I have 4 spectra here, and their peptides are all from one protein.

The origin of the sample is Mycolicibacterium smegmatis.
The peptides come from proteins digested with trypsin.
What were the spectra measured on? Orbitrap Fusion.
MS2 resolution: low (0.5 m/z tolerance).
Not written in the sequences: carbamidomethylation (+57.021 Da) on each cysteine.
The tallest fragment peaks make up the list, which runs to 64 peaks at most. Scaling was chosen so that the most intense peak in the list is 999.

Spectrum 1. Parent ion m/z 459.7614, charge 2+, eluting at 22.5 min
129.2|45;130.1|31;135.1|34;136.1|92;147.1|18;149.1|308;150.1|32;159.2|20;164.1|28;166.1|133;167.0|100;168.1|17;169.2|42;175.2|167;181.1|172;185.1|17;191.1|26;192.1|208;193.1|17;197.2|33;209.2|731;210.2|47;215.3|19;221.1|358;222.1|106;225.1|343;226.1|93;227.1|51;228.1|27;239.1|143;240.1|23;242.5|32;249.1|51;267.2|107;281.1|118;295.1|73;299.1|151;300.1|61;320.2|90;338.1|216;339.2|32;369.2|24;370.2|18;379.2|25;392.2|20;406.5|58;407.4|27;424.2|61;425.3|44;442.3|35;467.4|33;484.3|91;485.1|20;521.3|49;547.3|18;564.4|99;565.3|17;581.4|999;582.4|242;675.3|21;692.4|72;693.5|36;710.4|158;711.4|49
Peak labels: 175.2: y1 +R, 484.3: y4 +PVI, 581.4: y5 +P, 710.4: y6 +E, 209.2: b2 +AH, 338.1: b3 +E, 467.4: y4-17, 564.4: y5-17, 692.4: y6-18, 191.1: b2-18, 192.1: b2-17, 320.2: b3-18, 181.1: a2, 485.1: y4 iso1, 565.3: y5-17 iso1, 582.4: y5 iso1, 711.4: y6 iso1
Proposed peptide: AHEPPVIR
Certainty: confident

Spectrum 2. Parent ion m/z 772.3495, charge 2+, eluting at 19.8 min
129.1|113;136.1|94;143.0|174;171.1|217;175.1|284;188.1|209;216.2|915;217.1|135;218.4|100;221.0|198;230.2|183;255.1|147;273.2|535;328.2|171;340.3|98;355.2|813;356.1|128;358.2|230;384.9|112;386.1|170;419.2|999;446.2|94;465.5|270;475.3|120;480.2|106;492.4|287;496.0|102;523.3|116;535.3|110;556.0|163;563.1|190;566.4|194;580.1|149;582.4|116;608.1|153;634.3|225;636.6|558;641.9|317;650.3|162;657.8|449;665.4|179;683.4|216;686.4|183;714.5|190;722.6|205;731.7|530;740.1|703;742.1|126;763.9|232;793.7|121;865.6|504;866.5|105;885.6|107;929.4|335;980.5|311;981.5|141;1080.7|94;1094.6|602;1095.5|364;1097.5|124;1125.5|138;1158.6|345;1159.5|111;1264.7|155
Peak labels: 175.1: y1 +R, 419.2: y3 +PM(ox), 929.4: y9, 465.5: y9^2+, 1158.6: y11 +ND, 636.6: y12^2+ +I, 216.2: b2 +NT, 273.2: b3 +G, 386.1: b4 +I, 1125.5: b12, 255.1: b3-18, 188.1: a2, 358.2: a4, 1097.5: a12, 1159.5: y11 iso1
Proposed peptide: NTGINDGGTSAHPM(ox)R
Certainty: confident

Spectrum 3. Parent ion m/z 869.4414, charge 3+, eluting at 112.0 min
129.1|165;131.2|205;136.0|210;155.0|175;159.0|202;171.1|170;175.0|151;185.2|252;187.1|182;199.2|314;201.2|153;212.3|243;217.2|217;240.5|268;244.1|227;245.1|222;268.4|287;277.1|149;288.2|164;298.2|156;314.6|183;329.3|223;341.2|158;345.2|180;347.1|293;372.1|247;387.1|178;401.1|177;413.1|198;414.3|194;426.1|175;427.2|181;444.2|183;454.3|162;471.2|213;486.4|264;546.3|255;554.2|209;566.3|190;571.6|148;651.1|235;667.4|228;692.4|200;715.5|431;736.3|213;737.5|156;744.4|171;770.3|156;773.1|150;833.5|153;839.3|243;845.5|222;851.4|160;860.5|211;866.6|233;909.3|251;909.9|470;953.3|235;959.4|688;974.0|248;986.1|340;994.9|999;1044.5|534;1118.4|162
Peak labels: 175.0: y1 +R, 444.2: y3 +LR, 486.4: y8^2+, 651.1: y11^2+ +LTD, 715.5: y12^2+ +E, 773.1: y13^2+ +D, 909.9: y15^2+ +SW, 959.4: y16^2+ +V, 994.9: y17^2+ +A, 129.1: b2 +GA, 244.1: b3 +D, 1044.5: y18^2+ or b10-18, 159.0: W immonium
Proposed peptide: GADEFVAVSWDELTDLLATELRR
Certainty: confident

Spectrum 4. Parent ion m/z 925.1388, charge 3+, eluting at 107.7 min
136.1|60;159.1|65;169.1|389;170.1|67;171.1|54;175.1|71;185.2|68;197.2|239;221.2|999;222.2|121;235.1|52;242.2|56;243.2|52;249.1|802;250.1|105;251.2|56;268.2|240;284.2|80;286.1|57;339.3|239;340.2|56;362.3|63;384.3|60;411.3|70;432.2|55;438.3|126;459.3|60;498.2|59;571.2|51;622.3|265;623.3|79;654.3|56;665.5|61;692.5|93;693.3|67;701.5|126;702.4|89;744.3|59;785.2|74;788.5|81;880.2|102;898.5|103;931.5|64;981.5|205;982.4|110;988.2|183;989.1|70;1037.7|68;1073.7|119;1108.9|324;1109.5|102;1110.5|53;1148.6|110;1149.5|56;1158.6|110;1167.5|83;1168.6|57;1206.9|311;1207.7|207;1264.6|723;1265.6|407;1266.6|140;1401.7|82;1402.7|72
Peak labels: 175.1: y1 +R, 622.3: y5, 981.5: y8 +PFD, 1167.5: y10 +GE, 1264.6: y11 +P, 1401.7: y12 +H, 701.5: y12^2+, 880.2: y15^2+ +MLL, 988.2: y17^2+ +TD, 1037.7: y18^2+ +V, 1108.9: y20^2+ +AA, 1206.9: y22^2+ +PV, 249.1: b2 +TF, 362.3: b3 +I, 221.2: a2, 1158.6: y21^2+ or b21^2+, 136.1: Y immonium, 623.3: y5 iso1, 982.4: y8 iso1, 1168.6: y10 iso1, 1265.6: y11 iso1, 1402.7: y12 iso1
Proposed peptide: TFIPVAAVTDMLLHPGEPFDYNGLR
Certainty: confident

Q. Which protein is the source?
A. Biotin sulfoxide reductase bisC (Molybdopterin oxidoreductase) (bisC, I7G9A9).

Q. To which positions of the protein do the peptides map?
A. GADEFVAVSWDELTDLLATELRR (73-95), NTGINDGGTSAHPMR (188-202), TFIPVAAVTDMLLHPGEPFDYNGLR (381-405), AHEPPVIR (753-760).

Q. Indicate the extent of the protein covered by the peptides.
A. Together they cover 71 out of 763 residues (9%).